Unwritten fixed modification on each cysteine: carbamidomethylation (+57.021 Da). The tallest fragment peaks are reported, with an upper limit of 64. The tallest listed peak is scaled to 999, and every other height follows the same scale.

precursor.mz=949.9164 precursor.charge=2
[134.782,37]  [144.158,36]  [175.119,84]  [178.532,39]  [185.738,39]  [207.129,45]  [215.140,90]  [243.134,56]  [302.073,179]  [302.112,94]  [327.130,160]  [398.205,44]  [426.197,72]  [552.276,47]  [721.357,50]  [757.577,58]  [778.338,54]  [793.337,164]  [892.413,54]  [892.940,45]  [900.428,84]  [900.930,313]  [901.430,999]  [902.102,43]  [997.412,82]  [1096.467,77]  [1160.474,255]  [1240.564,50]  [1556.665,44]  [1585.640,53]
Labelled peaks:
175.119 → y1 +R
997.412 → y8
1160.474 → y9 +Y
793.337 → y13(2+)
243.134 → b2 +EI
1096.467 → y9-64
721.357 → b7-18
215.140 → a2
327.130 → int. PDN
426.197 → int. PDNV
Candidates, best first:
1. EIAPDNVYM(ox)TAQEMDR - 0.50
2. EIAPDNVYMTAQEM(ox)DR - 0.40

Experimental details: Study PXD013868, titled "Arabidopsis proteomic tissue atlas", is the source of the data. Sample organism: Arabidopsis thaliana. Sample details: strain: Columbia-0; genotype: wild type. The digesting enzyme was trypsin. MS2 spectra: HCD, acquired on Q Exactive HF.